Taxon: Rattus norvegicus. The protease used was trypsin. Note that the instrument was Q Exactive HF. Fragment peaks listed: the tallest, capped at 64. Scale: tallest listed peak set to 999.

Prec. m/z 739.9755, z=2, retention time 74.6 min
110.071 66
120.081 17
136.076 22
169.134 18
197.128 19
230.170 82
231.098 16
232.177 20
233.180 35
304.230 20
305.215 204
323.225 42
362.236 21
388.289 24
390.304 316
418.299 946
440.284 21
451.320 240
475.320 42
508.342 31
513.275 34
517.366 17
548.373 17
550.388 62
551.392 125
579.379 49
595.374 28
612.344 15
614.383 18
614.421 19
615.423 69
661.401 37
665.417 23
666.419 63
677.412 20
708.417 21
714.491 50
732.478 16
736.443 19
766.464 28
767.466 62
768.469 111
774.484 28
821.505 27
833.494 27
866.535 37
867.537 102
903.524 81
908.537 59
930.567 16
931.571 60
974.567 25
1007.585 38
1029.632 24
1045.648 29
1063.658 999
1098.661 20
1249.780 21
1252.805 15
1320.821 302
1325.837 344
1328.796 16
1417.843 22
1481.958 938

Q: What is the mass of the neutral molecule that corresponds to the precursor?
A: Applying (m/z − 1.00728) × 2 yields 1477.936 Da.

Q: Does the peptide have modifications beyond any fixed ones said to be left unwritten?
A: Yes. The peptide carries the following: a TMTpro tag on the N-terminus and a TMTpro tag on K8.

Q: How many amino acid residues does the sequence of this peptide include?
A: 8 residues in total.

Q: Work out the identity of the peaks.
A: intact tag at 305.215, a1 at 390.304, b1 at 418.299, y1 at 451.320, y2 at 550.388, b3 at 614.421, y3 at 665.417, y4 at 766.464

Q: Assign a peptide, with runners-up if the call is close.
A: [TMTpro]-IPVVTDVK[TMTpro], probability 98%

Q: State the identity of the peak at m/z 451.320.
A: Assignment for m/z 451.320: y1, i.e. the last residue (K), charge 1+.

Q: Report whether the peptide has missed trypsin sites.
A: No, none.

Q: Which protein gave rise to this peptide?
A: Amino acid transporter (Slc1a4, A6JQ21), residues 209 to 216.

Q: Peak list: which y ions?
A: y1, y2, y3 and y4.